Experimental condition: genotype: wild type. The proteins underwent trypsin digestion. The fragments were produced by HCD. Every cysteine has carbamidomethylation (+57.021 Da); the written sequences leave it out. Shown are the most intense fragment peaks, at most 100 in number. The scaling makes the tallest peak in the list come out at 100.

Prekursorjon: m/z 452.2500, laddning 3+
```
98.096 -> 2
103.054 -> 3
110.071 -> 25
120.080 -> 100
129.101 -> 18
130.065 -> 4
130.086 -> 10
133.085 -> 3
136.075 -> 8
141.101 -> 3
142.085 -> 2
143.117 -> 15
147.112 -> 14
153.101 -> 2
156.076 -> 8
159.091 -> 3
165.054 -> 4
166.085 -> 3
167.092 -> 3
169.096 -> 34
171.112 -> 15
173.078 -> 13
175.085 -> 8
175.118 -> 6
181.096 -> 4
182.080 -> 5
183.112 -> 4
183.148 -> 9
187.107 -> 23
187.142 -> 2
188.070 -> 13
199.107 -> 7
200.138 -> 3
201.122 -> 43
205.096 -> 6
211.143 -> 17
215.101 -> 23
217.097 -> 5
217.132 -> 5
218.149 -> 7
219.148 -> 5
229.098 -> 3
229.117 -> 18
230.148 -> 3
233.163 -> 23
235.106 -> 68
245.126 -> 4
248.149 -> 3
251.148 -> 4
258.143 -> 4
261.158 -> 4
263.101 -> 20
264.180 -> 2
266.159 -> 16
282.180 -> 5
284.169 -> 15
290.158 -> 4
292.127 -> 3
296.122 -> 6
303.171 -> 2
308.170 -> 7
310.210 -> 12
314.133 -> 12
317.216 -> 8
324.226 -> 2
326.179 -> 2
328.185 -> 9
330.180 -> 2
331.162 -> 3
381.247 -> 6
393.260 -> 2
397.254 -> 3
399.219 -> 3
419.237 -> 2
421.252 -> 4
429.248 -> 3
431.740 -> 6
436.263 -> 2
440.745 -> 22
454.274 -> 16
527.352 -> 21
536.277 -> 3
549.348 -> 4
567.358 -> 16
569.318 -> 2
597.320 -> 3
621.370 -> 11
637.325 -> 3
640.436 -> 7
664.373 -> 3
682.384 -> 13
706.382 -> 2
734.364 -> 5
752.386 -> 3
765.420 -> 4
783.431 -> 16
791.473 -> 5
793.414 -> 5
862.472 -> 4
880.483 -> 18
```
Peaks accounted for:
110.07 → H immonium
120.08 → F immonium
129.10 → y1-H2O
130.09 → y1-NH3
147.11 → y1
187.11 → a2
215.10 → b2
266.16 → y2-H2O
284.17 → y2
296.12 → internal-PTD-H2O
308.17 → internal-GLH
314.13 → internal-PTD
328.19 → b3
397.25 → y3
399.22 → internal-DIGL
421.25 → internal-IGLH
431.74 → y8-H2O^2
436.26 → y4-H2O
440.75 → y8^2
454.27 → y4
567.36 → y5
597.32 → internal-PTDIGL
664.37 → y6-H2O
682.38 → y6
765.42 → y7-H2O
783.43 → y7
862.47 → y8-H2O
880.48 → y8
Putative IDs: {"VDLFPTDIGLHK": "99%"}
Molecular formula: C63H99N15O18 | Calculated monoisotopic mass: 1353.7293 Da | Error: -0.8 ppm | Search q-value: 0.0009